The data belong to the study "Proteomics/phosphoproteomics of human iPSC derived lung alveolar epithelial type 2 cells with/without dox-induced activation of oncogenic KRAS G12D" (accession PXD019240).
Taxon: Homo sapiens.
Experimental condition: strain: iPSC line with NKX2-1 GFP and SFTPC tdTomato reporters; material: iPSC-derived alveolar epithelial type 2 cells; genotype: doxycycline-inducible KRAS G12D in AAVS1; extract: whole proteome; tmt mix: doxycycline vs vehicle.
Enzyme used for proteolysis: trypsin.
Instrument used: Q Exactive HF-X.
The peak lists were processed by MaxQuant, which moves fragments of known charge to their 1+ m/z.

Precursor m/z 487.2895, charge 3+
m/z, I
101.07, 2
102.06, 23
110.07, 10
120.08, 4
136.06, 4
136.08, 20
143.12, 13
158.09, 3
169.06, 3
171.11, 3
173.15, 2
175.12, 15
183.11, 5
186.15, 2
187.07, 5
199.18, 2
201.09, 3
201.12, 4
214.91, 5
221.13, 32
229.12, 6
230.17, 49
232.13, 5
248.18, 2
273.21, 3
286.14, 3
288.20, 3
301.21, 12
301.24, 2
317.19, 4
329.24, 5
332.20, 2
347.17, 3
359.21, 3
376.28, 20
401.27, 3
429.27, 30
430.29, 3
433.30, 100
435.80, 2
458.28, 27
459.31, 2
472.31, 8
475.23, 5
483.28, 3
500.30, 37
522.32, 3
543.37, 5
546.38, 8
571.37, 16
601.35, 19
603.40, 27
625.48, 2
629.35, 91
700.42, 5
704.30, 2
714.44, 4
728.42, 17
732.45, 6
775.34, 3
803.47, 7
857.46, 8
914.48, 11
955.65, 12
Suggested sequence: (tmt)-AQAEVEGLGK(tmt), probability 0.99
Mods: a TMT 6/10/11-plex tag on the N-terminus and a TMT 6/10/11-plex tag on K10 | Formula: C58[13C]8H112N14[15N]2O20 | Precursor mass error: +1.3 ppm | Bond coverage: 9 of 9 | Precursor neutral mass: 1458.847 Da | Residues whose order the peaks leave open: none
Assigned peaks:
Imm-Q 101.07
Imm-E 102.06
int. GL-CO 143.12
int. EG-H2O 169.06
int. GL 171.11
int. EG 187.07
int. AE 201.09
int. EV-CO 201.12
int. EV 229.12
whole tag 230.17
a1 273.21
int. VEG 286.14
b1 301.21
y1 376.28
a2 401.27
b2 429.27
y2 433.30
a3 472.31
b3-NH3 483.28
b3 500.30
y3 546.38
a4 601.35
y4 603.40
b4 629.35
a5 700.42
y5-H2O 714.44
b5 728.42
y5 732.45
b6 857.46
b7 914.48